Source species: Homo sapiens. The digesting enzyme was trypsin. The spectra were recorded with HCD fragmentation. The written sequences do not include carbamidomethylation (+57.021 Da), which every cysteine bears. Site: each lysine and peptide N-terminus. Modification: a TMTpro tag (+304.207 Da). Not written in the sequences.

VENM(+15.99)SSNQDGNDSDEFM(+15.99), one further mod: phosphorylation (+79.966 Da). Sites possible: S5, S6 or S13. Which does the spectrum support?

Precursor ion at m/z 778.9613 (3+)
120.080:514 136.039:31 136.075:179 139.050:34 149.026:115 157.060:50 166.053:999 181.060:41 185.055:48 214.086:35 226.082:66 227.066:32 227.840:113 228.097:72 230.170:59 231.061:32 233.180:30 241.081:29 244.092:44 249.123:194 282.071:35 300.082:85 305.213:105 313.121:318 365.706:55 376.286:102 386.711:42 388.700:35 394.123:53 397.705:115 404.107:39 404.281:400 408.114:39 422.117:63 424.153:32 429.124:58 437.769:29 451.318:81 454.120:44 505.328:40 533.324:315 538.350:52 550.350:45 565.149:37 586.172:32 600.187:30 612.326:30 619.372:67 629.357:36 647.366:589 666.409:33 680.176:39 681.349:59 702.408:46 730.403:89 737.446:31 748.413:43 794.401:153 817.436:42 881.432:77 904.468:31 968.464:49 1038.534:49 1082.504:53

So it is S13: VENM(+15.99)SSNQDGNDS(+79.97)DEFM(+15.99). What is seen for b6 at 968.464 and b7 at 1082.504 fits S13 and does not fit S6. A modification at S13 accounts for b5 at 881.432, b6 at 968.464 and b7 at 1082.504, whereas one at S5 does not.

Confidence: 99%
Annotation:
120.080 → imm F
166.053 → y1
226.082 → internal-EN-H2O
244.092 → internal-EN
249.123 → y2-CH4SO
305.213 → cleaved tag
313.121 → y2
376.286 → a1
404.281 → b1
424.153 → y3-H2O
505.328 → a2
533.324 → b2
619.372 → a3
629.357 → b3-H2O
647.366 → b3
730.403 → b4-CH4SO
794.401 → b4
817.436 → b5-CH4SO
881.432 → b5
904.468 → b6-CH4SO
968.464 → b6
1082.504 → b7